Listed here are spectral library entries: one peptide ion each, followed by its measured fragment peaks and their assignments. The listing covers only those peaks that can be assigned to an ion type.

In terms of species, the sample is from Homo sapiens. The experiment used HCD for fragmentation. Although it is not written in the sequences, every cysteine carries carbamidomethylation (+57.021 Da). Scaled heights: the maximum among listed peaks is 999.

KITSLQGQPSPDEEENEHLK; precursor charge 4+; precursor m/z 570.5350
129.103 126 y1-H2O
147.113 55 y1
157.097 183 internal PS-CO
185.092 213 internal PS
186.087 186 internal QG
213.087 80 internal PD
260.197 57 y2
314.145 46 internal QGQ
336.208 88 b6^2+
342.130 56 internal PDE
343.234 82 b3
364.718 90 b7^2+
397.255 84 y3
412.257 70 b4-H2O
430.272 100 b4
475.216 107 y12^3+
515.355 92 a5
525.341 94 b5-H2O
543.351 334 b5
611.274 86 y10-H2O^2+
620.279 999 y10^2+
640.347 87 y5
663.795 218 y11^2+
671.410 196 b6
703.815 48 y12-NH3^2+
712.321 617 y12^2+
728.431 113 b7
769.383 90 y6
856.490 71 b8
898.429 105 y7
1027.476 140 y8
1142.493 121 y9
1239.555 275 y10
Confidence: 99%